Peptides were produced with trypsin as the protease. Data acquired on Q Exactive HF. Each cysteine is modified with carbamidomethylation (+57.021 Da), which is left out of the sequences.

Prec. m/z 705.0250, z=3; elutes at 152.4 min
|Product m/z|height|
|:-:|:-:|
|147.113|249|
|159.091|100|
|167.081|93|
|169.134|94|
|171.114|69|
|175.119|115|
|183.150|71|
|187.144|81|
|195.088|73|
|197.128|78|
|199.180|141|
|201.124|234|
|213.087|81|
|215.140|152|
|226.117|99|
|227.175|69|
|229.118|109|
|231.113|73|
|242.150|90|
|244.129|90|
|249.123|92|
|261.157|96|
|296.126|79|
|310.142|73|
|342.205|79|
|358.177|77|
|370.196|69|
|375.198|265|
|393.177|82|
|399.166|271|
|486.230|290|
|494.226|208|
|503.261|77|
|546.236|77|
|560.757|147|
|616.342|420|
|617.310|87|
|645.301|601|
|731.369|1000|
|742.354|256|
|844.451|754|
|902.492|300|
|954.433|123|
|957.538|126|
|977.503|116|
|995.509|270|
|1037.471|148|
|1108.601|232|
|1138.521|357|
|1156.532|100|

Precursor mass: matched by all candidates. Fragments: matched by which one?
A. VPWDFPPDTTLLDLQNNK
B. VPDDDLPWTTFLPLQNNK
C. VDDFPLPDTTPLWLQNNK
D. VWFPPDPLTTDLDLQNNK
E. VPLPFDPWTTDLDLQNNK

A, i.e. VPWDFPPDTTLLDLQNNK.

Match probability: 99%
Identified fragments:
147.113  y1
261.157  y2
375.198  y3
503.261  y4
616.342  y5
731.369  y6
844.451  y7
957.538  y8
197.128  b2
645.301  b5
742.354  b6
954.433  b8
1156.532  b10
244.129  y2-NH3
358.177  y3-NH3
486.230  y4-NH3
1037.471  b9-H2O
1138.521  b10-H2O
169.134  a2
617.310  a5
187.144  TL-CO internal
199.180  LL-CO internal
201.124  LD-CO internal
213.087  PD internal
215.140  TL internal
227.175  LL internal
229.118  LD internal
242.150  LQ internal
310.142  PPD internal
342.205  LLD internal
399.166  PWD internal
546.236  PWDF internal
159.091  Imm-W